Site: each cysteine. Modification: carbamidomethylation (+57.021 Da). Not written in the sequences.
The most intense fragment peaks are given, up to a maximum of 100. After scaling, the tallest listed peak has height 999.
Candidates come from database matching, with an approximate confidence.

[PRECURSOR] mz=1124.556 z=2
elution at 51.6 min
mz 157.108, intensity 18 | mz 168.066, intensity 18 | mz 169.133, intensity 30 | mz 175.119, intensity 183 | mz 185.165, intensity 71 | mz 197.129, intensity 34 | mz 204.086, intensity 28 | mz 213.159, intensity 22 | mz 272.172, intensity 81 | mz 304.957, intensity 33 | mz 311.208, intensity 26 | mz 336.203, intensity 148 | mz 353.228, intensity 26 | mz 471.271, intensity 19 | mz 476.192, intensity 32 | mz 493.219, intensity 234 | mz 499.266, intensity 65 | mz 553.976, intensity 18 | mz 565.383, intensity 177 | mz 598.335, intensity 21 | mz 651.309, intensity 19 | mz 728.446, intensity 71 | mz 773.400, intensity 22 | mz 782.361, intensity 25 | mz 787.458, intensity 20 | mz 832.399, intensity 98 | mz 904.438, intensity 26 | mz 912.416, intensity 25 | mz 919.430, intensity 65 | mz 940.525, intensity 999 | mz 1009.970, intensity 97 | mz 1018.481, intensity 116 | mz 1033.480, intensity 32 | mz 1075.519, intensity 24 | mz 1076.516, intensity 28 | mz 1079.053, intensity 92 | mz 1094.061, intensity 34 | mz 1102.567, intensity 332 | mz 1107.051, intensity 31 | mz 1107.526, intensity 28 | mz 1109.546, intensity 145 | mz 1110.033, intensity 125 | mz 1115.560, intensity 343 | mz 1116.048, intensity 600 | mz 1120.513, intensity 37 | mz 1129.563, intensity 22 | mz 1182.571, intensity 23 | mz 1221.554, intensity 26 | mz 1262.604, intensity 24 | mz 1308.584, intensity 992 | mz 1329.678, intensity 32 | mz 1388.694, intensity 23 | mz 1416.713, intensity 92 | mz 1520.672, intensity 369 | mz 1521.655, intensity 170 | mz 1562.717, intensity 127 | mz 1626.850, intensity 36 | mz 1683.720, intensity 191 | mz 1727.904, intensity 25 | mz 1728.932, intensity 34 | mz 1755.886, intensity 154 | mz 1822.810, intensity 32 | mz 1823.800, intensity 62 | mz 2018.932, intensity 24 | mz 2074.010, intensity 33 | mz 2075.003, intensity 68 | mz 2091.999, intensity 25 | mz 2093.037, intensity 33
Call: VLPVRYPDSTSNSPLECASR - confident, 99%
Modified residues: only the fixed ones
Molecular formula: C95H154N28O33S
Share of listed intensity explained: 74%
Measured neutral mass: 2247.097 Da
Ion assignments: b8 = 940.525; y12 = 1308.584; p-NH3^2+ = 1116.048; y14 = 1520.672; p-H2O^2+ = 1115.560; y4 = 493.219; y15 = 1683.720; y1 = 175.119; b5 = 565.383; b16 = 1755.886; y18^2+ = 1018.481; y7 = 832.399; y18-NH3^2+ = 1009.970; b13 = 1416.713; b6 = 728.446; a2 = 185.165; b19 13C = 2075.003; y8 = 919.430; y16-NH3 13C = 1823.800; y10 = 1120.513; b15 = 1626.850; int. PV = 197.129; b19 = 2074.010; b12 = 1329.678; y4-NH3 = 476.192; y9 = 1033.480; y16-NH3 = 1822.810; int. PV-CO = 169.133; y11 = 1221.554; int. PVR = 353.228; a16 = 1727.904; y18-NH3 = 2018.932; b2 = 213.159; y1-H2O = 157.108

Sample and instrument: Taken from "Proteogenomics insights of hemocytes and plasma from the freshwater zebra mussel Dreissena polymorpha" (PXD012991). organism=Dreissena polymorpha. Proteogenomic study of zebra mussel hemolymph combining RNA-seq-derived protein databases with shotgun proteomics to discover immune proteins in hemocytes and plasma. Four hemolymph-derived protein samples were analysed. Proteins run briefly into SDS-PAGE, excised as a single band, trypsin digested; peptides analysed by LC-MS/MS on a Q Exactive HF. Peptides were produced with trypsin as the protease.